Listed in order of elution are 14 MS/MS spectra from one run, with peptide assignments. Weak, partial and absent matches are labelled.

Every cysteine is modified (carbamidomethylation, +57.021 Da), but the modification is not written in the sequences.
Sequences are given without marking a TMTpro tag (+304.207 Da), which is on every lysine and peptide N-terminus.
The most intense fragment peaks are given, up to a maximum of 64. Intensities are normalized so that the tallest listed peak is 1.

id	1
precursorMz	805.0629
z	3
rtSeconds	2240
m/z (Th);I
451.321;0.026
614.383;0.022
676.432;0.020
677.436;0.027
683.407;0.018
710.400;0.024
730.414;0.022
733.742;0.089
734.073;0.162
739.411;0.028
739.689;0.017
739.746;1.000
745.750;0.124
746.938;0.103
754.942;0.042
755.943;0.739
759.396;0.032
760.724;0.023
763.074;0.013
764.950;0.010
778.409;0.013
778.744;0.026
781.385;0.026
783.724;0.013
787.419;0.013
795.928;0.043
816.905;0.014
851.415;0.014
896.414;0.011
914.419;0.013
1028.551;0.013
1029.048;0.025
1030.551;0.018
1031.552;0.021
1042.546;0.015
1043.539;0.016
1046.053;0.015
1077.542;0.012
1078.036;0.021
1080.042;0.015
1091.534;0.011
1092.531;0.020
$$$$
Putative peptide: NNKNS(ph)RDDS(ph)YK
Est. probability: 0.90
Fragment assignments:
y1 451.32
y2 614.38
y3-H3PO4 683.41
b7-H3PO4++ 710.40
b7++ 759.40
y3 781.39
b8++ 816.91
b9-H3PO4++ 851.42
y4 896.41

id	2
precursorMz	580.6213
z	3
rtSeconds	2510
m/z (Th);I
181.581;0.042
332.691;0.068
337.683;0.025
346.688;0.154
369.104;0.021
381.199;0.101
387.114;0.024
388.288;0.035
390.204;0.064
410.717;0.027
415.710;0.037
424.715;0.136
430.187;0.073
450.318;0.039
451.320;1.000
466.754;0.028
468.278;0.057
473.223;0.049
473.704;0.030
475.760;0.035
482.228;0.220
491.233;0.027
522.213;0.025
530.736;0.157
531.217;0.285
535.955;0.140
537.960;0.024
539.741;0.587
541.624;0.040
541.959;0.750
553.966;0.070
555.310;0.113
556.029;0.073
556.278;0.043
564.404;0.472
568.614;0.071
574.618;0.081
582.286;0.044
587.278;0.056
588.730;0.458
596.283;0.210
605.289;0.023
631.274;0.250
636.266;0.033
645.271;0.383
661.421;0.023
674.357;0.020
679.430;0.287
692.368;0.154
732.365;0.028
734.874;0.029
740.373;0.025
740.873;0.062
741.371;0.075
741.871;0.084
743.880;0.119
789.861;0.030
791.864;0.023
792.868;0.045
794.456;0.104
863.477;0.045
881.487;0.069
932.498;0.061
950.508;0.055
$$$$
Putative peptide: YSHS(ph)SDDIK
Est. probability: 0.90
Other contenders: YSHSS(ph)DDIK (0.05)
Fragment assignments (best match):
b3-H2O++ 337.68
b3++ 346.69
b4-H3PO4++ 381.20
b5-H3PO4++ 424.72
b4++ 430.19
y1 451.32
b1 468.28
b5++ 473.70
y6-H3PO4++ 475.76
b6-H3PO4++ 482.23
b6-H2O++ 522.21
b6++ 531.22
b7-H3PO4++ 539.74
b2 555.31
y2 564.40
precursor-H2O+++ 574.62
b7++ 588.73
b8-H3PO4++ 596.28
b8-H2O++ 636.27
b8++ 645.27
y3-H2O 661.42
b3-H2O 674.36
y3 679.43
b3 692.37
y4 794.46
y5-H2O 863.48
y5 881.49
y6-H3PO4 950.51

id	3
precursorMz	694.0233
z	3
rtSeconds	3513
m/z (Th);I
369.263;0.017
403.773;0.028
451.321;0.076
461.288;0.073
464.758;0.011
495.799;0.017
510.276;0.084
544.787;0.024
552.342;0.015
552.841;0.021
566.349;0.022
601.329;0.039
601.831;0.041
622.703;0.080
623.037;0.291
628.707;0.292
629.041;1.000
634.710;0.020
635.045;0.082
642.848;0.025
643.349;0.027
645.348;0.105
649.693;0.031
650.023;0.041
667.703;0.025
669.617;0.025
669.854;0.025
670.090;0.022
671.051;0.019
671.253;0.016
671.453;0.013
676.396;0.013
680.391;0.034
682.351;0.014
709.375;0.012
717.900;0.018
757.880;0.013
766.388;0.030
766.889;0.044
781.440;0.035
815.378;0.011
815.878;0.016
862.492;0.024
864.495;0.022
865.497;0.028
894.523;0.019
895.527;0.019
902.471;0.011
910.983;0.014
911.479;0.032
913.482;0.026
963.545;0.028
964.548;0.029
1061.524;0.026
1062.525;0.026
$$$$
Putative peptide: KS(ph)DS(ph)LTNDK
Est. probability: 0.99
Fragment assignments:
b1++ 369.26
b2-H3PO4++ 403.77
y1 451.32
b3-H3PO4++ 461.29
b3++ 510.28
b4-H3PO4++ 544.79
y2 566.35
b5-H3PO4++ 601.33
b5-H3PO4++ iso1 601.83
y3 680.39
b8-H3PO4++ 766.39
b8-H3PO4++ iso1 766.89
y4 781.44
b8++ 815.38
b8++ iso1 815.88
y5 894.52
y5 iso1 895.53
y6-H3PO4 963.55
y6-H3PO4 iso1 964.55
y6 1061.52
y6 iso1 1062.53

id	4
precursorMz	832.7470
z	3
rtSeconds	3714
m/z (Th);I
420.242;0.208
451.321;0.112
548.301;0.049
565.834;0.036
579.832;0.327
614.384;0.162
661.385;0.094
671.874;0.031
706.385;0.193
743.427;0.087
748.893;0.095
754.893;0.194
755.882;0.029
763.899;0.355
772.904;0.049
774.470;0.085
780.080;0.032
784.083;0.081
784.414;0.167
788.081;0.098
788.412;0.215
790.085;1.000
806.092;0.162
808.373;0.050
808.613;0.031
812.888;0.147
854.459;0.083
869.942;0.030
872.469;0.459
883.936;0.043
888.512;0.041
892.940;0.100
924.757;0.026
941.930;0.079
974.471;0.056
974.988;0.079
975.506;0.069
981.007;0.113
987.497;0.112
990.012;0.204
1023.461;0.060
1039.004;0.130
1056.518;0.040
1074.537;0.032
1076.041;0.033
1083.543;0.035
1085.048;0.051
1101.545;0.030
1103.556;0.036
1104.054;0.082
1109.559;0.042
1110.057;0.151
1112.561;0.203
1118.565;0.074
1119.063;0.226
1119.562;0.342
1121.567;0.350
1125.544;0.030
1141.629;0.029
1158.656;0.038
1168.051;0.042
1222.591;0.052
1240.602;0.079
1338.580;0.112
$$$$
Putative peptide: DGAIINNRPSS(ph)DEEYK
Est. probability: 0.70
Other contenders: DGAIINNRPS(ph)SDEEYK (0.25)
Fragment assignments (best match):
b1 420.24
y1 451.32
b3 548.30
b8++ 579.83
y2 614.38
b4 661.39
b10++ 671.87
b11-H3PO4++ 706.39
y3 743.43
y10-H3PO4++ 755.88
b12-H3PO4++ 763.90
b5 774.47
b12++ 812.89
y4-H2O 854.46
y4 872.47
b6 888.51
b14-H3PO4++ 892.94
b14++ 941.93
b15-H3PO4++ 974.47
y5 987.50
y15-H3PO4++ 990.01
b15++ 1023.46
y15++ 1039.00
y6-H3PO4 1056.52
b8-NH3 1141.63
b8 1158.66
y8-H3PO4 1240.60
y8 1338.58

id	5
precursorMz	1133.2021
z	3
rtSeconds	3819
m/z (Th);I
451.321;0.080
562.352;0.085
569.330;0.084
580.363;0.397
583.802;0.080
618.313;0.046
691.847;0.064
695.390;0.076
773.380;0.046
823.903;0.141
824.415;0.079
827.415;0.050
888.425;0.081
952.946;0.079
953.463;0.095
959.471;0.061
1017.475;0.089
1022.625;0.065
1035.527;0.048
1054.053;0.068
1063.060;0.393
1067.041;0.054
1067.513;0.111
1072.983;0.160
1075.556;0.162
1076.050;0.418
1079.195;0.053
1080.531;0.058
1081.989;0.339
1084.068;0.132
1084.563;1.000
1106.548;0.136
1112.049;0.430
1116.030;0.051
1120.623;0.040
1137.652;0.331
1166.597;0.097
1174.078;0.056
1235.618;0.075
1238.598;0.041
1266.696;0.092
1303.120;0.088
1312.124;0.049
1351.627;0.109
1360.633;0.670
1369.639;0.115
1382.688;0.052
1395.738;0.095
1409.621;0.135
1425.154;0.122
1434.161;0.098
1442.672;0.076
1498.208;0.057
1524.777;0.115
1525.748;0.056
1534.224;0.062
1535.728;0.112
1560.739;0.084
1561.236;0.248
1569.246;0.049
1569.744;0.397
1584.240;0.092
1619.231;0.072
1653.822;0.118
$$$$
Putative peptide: GNNKDEEEETYFS(ph)GREEDEK
Est. probability: 0.99
Fragment assignments:
y1 451.32
y2-H2O 562.35
b5++ 569.33
y2 580.36
y7++ 583.80
y8-H3PO4++ 618.31
y9-H3PO4++ 691.85
y3 695.39
y10-H3PO4++ 773.38
y11-H3PO4++ 823.90
b9++ 827.42
y12-H3PO4++ 888.43
y13-H3PO4++ 952.95
b11++ 959.47
y14-H3PO4++ 1017.48
b4 1022.63
b13-H3PO4++ 1067.51
y15-H3PO4++ 1081.99
b5-NH3 1120.62
b5 1137.65
y7 1166.60
b15-H3PO4++ 1174.08
y8-H3PO4 1235.62
b16-H3PO4++ 1238.60
b6 1266.70
b17-H3PO4++ 1303.12
b18-H3PO4++ 1360.63
y9-H3PO4 1382.69
b7 1395.74
b18++ 1409.62
b19-H3PO4++ 1425.15
b8 1524.78
b9 1653.82

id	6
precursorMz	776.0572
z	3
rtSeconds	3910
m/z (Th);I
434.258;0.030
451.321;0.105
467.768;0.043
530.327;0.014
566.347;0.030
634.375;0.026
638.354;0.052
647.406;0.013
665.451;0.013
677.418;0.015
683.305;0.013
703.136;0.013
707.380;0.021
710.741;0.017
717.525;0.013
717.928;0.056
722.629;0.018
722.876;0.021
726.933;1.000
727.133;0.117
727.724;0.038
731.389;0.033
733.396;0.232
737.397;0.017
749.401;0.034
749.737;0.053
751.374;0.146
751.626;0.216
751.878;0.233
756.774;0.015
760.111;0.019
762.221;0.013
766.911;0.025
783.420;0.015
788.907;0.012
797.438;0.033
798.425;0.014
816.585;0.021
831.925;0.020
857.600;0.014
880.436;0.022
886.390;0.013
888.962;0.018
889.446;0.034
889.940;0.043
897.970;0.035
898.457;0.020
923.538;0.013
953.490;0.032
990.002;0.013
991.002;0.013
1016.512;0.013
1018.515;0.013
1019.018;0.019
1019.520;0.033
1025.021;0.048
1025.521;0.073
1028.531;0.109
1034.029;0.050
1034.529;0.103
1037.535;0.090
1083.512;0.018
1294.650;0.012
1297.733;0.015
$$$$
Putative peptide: ESLYSS(ph)NNLPRDDK
Est. probability: 0.45
Other contenders: ESLYS(ph)SNNLPRDDK (0.45)
Fragment assignments (best match):
b1 434.26
y1 451.32
y5++ 467.77
y2 566.35
b3 634.38
y8++ 638.35
b4 797.44
b12-H3PO4++ 831.93
b13-H3PO4++ 889.45
y13-H3PO4++ 897.97
b6-H3PO4 953.49

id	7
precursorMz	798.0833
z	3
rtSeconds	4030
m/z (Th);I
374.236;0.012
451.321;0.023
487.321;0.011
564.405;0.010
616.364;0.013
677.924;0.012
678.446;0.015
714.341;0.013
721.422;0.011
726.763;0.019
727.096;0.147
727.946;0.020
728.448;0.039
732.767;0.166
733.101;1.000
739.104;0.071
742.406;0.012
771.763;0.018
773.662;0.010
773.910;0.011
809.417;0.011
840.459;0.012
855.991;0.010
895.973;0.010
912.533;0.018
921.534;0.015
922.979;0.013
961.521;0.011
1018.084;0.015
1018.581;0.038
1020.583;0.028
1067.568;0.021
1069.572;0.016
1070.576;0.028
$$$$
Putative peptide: S(ph)IEGS(ph)TKNENLK
Est. probability: 0.85
Other contenders: anything else (0.15)
Fragment assignments:
y1 451.32
b2-H3PO4 487.32
y2 564.41
b3-H3PO4 616.36
y3 678.45
b3 714.34
y7++ 727.95
y10-NH3++ 895.97
y5 921.53

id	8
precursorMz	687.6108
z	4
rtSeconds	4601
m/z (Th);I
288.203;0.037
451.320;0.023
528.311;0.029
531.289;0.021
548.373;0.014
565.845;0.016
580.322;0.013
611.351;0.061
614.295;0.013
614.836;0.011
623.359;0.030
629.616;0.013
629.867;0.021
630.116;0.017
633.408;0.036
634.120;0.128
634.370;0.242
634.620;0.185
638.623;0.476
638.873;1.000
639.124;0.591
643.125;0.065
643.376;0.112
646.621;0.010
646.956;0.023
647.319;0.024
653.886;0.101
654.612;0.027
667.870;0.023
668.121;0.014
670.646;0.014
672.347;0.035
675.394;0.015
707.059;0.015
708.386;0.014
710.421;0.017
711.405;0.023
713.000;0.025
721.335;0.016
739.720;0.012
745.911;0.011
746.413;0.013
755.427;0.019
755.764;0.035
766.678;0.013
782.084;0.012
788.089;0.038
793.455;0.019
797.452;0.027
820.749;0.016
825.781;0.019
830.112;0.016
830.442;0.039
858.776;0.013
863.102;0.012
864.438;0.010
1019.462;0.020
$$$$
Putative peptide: PGS(ph)TKS(ph)DTKLENEIR
Est. probability: 0.80
Other contenders: PGST(ph)KS(ph)DTKLENEIR (0.05); anything else (0.15)
Fragment assignments (best match):
y2 288.20
b3-H3PO4 528.31
y4 531.29
b5++ 580.32
b6-H3PO4++ 614.84
y8++ 653.89
b7-H3PO4++ 672.35
y9++ 711.41
b7++ 721.34
b11+++ 739.72
y10-H3PO4++ 745.91
y10-H3PO4++ iso1 746.41
b13+++ 820.75

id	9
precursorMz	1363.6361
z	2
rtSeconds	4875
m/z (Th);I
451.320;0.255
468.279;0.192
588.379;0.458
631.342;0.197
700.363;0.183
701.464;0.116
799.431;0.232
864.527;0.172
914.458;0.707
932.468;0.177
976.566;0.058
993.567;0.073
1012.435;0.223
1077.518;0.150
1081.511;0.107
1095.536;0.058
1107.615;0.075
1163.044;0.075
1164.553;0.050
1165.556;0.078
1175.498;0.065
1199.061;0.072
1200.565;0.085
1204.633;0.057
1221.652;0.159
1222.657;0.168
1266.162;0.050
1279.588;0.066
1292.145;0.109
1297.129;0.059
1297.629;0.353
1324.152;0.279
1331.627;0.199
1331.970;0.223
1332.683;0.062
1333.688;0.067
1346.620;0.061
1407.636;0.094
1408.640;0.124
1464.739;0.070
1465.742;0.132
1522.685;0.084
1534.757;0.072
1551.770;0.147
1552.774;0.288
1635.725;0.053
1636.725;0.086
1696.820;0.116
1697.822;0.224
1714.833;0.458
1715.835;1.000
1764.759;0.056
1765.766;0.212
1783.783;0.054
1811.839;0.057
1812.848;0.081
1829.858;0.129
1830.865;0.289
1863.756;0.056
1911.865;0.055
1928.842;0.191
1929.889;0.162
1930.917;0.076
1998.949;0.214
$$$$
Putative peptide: YYS(ph)VDYSNENNEYIHK
Est. probability: 0.99
Fragment assignments:
y1 451.32
b1 468.28
y2 588.38
b2 631.34
b3-H3PO4 700.36
y3 701.46
b4-H3PO4 799.43
y4 864.53
b5-H3PO4 914.46
y5 993.57
b5 1012.44
b6-H3PO4 1077.52
y6 1107.62
b7-H3PO4 1164.55
b6 1175.50
y7-NH3 1204.63
y7 1221.65
y7 iso1 1222.66
y8-H2O 1332.68
y8-H2O iso1 1333.69
b9-H3PO4 1407.64
b9-H3PO4 iso1 1408.64
y9 1464.74
y10-NH3 1534.76
y10 1551.77
b11-H3PO4 1635.73
b11-H3PO4 iso1 1636.73
y11-H2O 1696.82
y11-NH3 1697.82
y11 1714.83
b12-H3PO4 1764.76
y12-H2O 1811.84
y12-NH3 1812.85
y12 1829.86

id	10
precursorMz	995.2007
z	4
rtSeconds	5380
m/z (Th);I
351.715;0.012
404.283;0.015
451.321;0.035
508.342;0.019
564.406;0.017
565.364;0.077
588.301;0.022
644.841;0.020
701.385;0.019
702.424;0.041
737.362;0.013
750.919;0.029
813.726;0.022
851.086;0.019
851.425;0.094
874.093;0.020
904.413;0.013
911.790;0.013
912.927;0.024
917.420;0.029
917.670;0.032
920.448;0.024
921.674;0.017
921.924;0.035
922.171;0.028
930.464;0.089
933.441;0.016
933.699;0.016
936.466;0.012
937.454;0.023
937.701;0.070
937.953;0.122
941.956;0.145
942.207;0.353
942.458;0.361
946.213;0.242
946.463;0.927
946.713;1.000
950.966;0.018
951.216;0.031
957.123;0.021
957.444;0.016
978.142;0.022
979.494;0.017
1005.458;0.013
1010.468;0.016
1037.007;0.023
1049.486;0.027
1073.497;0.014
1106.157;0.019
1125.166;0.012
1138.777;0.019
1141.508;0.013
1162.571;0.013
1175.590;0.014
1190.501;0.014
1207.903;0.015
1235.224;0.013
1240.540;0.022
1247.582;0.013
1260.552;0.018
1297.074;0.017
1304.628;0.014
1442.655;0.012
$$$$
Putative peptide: VSMNDS(ph)ELS(ph)LNNHDNNNDVIINNNMHGGK
Est. probability: 0.95
Fragment assignments:
y4++ 351.72
b1 404.28
y1 451.32
y2 508.34
y3 565.36
y8++ 588.30
y9++ 644.84
y10++ 701.39
y4 702.42
y17+++ 737.36
y11++ 750.92
y20+++ 851.09
b5 851.43
b13-H3PO4++ 904.41
b6-H3PO4 920.45
y15++ 979.49
y16++ 1037.01
b7-H3PO4 1049.49
y18++ 1162.57
y8 1175.59
b18-H3PO4++ 1190.50
b8 1260.55
b10-H3PO4 1442.66

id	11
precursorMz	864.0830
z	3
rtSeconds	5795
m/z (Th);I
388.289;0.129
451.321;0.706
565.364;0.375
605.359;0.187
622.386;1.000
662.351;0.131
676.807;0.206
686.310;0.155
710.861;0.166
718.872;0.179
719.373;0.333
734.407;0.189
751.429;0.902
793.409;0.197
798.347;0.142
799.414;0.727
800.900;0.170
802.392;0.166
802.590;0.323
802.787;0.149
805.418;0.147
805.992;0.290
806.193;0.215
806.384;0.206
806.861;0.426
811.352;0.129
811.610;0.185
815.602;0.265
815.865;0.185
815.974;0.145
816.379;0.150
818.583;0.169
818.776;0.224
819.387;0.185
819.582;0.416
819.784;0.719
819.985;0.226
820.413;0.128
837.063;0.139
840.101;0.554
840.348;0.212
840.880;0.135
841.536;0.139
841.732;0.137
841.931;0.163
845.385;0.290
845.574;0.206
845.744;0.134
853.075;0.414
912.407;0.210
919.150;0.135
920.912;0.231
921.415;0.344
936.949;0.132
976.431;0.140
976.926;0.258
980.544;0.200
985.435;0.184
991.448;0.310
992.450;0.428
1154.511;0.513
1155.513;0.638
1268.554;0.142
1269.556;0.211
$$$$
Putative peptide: SGS(ph)FDLYNTNQDIEGNK
Est. probability: 0.60
Other contenders: SGSFDLY(ph)NTNQDIEGNK (0.20); S(ph)GSFDLYNTNQDIEGNK (0.10)
Fragment assignments (best match):
y1 451.32
y2 565.36
y3-NH3 605.36
y3 622.39
y10++ 718.87
y4-NH3 734.41
y4 751.43
b6 991.45
b7 1154.51
b7 iso1 1155.51
b8 1268.55
b8 iso1 1269.56

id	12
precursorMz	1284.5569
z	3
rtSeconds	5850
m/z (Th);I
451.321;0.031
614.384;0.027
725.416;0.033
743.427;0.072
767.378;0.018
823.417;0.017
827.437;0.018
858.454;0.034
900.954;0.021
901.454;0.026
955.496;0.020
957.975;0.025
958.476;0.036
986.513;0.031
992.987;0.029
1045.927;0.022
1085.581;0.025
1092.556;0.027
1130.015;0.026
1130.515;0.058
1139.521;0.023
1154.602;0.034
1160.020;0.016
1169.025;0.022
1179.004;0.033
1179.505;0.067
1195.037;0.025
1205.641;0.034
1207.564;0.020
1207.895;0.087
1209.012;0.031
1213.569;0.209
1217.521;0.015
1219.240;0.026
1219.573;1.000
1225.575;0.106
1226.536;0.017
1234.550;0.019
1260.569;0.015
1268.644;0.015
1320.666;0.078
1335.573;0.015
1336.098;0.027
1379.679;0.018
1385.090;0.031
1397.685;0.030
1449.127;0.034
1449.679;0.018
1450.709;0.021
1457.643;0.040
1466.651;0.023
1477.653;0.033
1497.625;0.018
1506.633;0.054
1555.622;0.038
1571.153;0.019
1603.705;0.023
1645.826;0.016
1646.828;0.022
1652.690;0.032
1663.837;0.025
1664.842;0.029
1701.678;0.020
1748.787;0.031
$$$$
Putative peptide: FNFNQHIDETIHNS(ph)CDENS(ph)VQDEYK
Est. probability: 0.99
Fragment assignments:
y1 451.32
y2 614.38
y3-H2O 725.42
y3 743.43
b11-H2O++ 823.42
b4 827.44
y4 858.45
b12++ 900.95
b12++ iso1 901.45
b5 955.50
b13++ 957.98
b13++ iso1 958.48
y5 986.51
y14-H3PO4++ 1045.93
y6 1085.58
b6 1092.56
b16-H3PO4++ 1130.02
b16-H3PO4++ iso1 1130.52
y7-H3PO4 1154.60
b16++ 1179.00
b16++ iso1 1179.51
b7 1205.64
y17-H3PO4++ 1217.52
y8-H3PO4 1268.64
b8 1320.67
y9-H3PO4 1397.69
y9-H2O 1477.65
b11-H2O 1645.83
b11-NH3 1646.83
b11 1663.84
b11 iso1 1664.84

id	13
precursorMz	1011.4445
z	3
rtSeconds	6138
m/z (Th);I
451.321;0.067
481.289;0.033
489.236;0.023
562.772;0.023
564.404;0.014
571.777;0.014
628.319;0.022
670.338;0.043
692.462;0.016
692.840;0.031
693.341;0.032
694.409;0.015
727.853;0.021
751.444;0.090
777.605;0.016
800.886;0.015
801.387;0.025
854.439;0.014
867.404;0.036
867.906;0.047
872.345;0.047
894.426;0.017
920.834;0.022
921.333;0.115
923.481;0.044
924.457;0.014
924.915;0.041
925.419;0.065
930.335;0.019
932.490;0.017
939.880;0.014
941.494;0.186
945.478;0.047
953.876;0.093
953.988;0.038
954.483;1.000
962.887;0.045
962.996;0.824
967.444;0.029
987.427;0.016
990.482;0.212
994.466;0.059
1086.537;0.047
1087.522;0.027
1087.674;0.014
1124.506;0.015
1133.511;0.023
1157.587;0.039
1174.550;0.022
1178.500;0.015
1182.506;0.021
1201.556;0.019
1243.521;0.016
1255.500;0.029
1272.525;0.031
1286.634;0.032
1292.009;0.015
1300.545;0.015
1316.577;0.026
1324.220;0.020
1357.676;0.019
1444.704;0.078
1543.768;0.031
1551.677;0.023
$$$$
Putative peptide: SYDSHTFIESFDDYS(ph)CNEK
Est. probability: 0.90
Fragment assignments:
y1 451.32
b6-H2O++ 489.24
b7-H2O++ 562.77
b7++ 571.78
b8++ 628.32
b3 670.34
b9++ 692.84
b9++ iso1 693.34
y3 694.41
b11-H2O++ 800.89
b11-H2O++ iso1 801.39
y4 854.44
b12++ 867.40
b12++ iso1 867.91
b5 894.43
b13++ 924.92
b13++ iso1 925.42
y7-H3PO4 1201.56
y8-H3PO4 1316.58

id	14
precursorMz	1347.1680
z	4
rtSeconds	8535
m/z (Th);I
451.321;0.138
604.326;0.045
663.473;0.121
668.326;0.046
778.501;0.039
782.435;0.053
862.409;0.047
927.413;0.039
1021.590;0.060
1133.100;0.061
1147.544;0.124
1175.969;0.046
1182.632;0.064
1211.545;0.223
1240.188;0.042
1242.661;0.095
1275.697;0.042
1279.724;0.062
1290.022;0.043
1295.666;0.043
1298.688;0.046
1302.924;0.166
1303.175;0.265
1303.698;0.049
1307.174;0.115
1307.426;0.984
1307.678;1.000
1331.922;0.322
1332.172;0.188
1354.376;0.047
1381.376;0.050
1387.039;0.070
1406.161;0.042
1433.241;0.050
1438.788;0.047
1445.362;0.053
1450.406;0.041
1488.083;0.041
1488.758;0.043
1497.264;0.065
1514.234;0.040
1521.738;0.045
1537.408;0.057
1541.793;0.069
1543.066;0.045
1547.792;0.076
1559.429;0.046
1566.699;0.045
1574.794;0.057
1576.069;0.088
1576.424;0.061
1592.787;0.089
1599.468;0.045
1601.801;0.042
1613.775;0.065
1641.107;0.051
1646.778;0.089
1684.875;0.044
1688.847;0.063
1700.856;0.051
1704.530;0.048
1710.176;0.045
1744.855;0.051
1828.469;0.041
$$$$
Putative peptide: TM(ox)DEEIGDQGS(ph)VAEKVEEEELVTEEVIEREGSINEDIVK
Est. probability: 0.25
Other contenders: TM(ox)DEEIGDQGSVAEKVEEEELVTEEVIEREGS(ph)INEDIVK (0.20); TM(ox)DEEIGDQGSVAEKVEEEELVT(ph)EEVIEREGSINEDIVK (0.15); anything else (0.40)
Fragment assignments (best match):
y1 451.32
b3-CH4SO 604.33
y3 663.47
b3 668.33
y4 778.50
y11++ 782.44
b5-CH4SO 862.41
y6 1021.59
b8-CH4SO 1147.54
b8 1211.55

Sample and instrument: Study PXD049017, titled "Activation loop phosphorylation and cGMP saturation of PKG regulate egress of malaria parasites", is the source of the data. Biological source: Plasmodium falciparum 3D7. Recorded for this sample: strain: 3D7; material: schizonts; treatment: compound 2 for 2 h then washout for 15 min; extract: phosphopeptides (SMOAC TiO2 and Fe-NTA), high pH reversed-phase fraction; tmt mix: PKG-GFP control, pkg T695A and pkg T695E lines (rapamycin treated), 3 biological x 2 technical replicates; fraction: 4. The protein sample was treated with trypsin for digestion. Which instrument and fragmentation? Orbitrap Eclipse and CID.